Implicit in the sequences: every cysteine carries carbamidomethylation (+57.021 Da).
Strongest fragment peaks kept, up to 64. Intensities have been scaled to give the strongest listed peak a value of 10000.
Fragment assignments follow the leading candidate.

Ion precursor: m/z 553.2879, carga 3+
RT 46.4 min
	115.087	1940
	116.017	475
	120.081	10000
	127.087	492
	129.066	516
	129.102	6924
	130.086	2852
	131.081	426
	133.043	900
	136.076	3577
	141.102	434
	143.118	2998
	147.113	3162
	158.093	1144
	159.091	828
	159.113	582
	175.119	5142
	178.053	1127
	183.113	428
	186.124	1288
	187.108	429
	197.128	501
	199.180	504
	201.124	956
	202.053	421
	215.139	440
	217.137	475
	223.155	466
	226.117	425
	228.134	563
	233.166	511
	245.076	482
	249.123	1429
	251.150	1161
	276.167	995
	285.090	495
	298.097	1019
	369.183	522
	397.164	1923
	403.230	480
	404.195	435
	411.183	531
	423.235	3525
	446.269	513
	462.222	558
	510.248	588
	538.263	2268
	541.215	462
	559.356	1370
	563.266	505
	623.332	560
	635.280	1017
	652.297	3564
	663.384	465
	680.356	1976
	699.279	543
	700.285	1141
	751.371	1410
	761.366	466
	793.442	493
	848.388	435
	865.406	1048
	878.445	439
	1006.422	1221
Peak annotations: 120.08 -> immonium F, 133.04 -> immonium C(cam), 158.09 -> y1-NH3, 175.12 -> y1, 223.16 -> HL-CO internal, 228.13 -> IN internal, 249.12 -> FT internal, 251.15 -> HL internal, 276.17 -> y2, 298.10 -> CH internal, 397.16 -> b3, 411.18 -> CHL internal, 423.24 -> y3, 510.25 -> b4, 538.26 -> y4, 623.33 -> b5, 635.28 -> y5-NH3, 652.30 -> y5, 680.36 -> b6, 751.37 -> y6, 793.44 -> b7, 848.39 -> y7-NH3, 865.41 -> y7
Possible sequences: {"VCHLLGINVNDFTR": "99%"}
Modified residues: only the fixed ones
Formula: C72H116N22O21S
Monoisotopic mass: 1656.8406 Da
Intensity explained: 50%
Bond coverage: 11 of 13
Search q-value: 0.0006
Observed mass: 1656.842 Da

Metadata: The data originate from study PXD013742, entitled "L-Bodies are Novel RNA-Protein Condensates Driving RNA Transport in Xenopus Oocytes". Source organism: Xenopus laevis. Experimental condition: material: oocyte lysate, cross-linked, size-exclusion void-volume fractions; time: stage II oocyte. The proteins were cleaved with trypsin. Data were collected on Q Exactive.